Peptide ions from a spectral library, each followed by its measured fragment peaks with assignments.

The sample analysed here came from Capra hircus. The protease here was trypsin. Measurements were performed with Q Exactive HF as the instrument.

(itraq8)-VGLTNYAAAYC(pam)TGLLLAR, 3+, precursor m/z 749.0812
104.02	34	?
110.07	30	?
130.03	44	?
136.08	999	imm Y
141.09	22	?
143.08	27	internal AA
145.10	33	?
147.06	90	?
147.11	35	?
158.09	30	y1-NH3
175.12	161	y1
198.09	25	internal TN-H2O
201.18	29	?
203.18	23	?
207.11	45	internal YA-CO
216.10	52	internal TN
219.19	33	?
227.18	20	internal LL
227.41	46	?
229.13	34	y2-NH3
235.11	29	internal YA
246.16	56	y2
250.12	25	?
254.15	26	internal GLT-H2O
272.16	35	internal GLT
284.20	25	internal GLL
305.21	45	?
310.12	21	?
329.21	60	?
333.12	31	internal C(pam)TG
334.14	33	?
338.22	32	?
342.21	27	y3-NH3
359.24	67	y3
386.24	54	?
386.74	24	?
395.24	39	?
404.28	216	b1
446.21	22	internal C(pam)TGL
454.26	29	?
461.30	174	b2
462.78	30	?
472.32	54	y4
476.77	243	?
512.29	50	?
546.39	35	a3
574.38	185	b3
642.43	153	y6
657.42	67	b4-H2O
675.43	83	b4
743.48	194	y7
761.49	20	a5
771.47	40	b5-H2O
789.47	488	b5
917.52	221	y8
924.55	29	a6
952.54	115	b6
1023.57	62	b7
1080.59	137	y9
1094.62	69	b8
1151.63	85	y10
1165.66	45	b9
1222.66	90	y11
1293.71	34	y12
Posterior probability: 90%

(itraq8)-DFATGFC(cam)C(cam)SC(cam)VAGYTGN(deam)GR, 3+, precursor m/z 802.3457
101.07	97	?
110.07	937	?
112.09	66	imm R-NH3
127.05	72	?
133.04	708	imm C(cam)
136.08	275	imm Y
139.09	151	?
141.09	240	?
143.11	67	?
145.10	194	?
147.11	294	?
149.12	125	?
157.10	97	?
158.09	154	y1-NH3
159.10	132	?
163.11	180	?
171.12	66	?
171.22	78	?
175.12	316	y1
177.10	80	?
178.06	81	?
201.18	524	?
203.18	438	?
205.19	223	?
215.12	82	y2-NH3
219.19	392	?
221.19	166	?
223.20	170	?
227.42	100	?
232.11	111	?
232.14	999	y2
301.16	108	?
305.21	173	tag ion
317.09	65	?
317.17	80	?
323.22	247	?
329.16	93	y3-H2O
330.14	78	y3-NH3
347.17	112	y3
362.23	114	?
389.70	120	?
404.19	149	y4
418.29	145	?
420.23	368	b1
451.31	271	?
472.25	76	?
505.24	135	y5
521.29	89	?
539.31	75	a2
567.30	320	b2
610.35	86	a3
638.34	428	b3
695.36	88	?
721.38	123	b4-H2O
725.32	250	y7
739.39	150	b4
778.39	120	?
796.40	784	?
895.41	107	y9
915.48	215	a6
916.47	73	?
943.48	324	b6
1012.53	97	?
1103.50	96	b7
Posterior probability: 99%